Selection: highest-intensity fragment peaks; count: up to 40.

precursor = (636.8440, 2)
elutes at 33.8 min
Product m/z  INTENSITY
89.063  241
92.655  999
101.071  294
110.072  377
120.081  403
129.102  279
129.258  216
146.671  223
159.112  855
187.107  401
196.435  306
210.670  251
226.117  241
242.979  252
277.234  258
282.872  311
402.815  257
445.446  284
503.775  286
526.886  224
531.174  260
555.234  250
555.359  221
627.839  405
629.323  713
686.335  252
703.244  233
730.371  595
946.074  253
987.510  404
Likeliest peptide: SVVGSITPQQEK
Probability correct: 0.90
Mods: none; Theoretical neutral mass: 1271.6721 Da; Precursor error: +1.0 ppm; Backbone bonds with an ion: 4 of 11; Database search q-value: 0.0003
Explained peaks: y5 at 629.323; y6 at 730.371; y9 at 987.510; b2 at 187.107; y1-H2O at 129.102; a2 at 159.112; precursor-H2O²⁺ at 627.839; Q immonium at 101.071

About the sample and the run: The sample is from Sparus aurata. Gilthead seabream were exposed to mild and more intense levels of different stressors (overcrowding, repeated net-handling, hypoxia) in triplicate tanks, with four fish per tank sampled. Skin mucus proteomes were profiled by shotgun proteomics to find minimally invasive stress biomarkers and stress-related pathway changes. The sample: material: skin mucus; treatment: hypoxia. Digestion protease: trypsin. The instrument in this experiment was Q Exactive.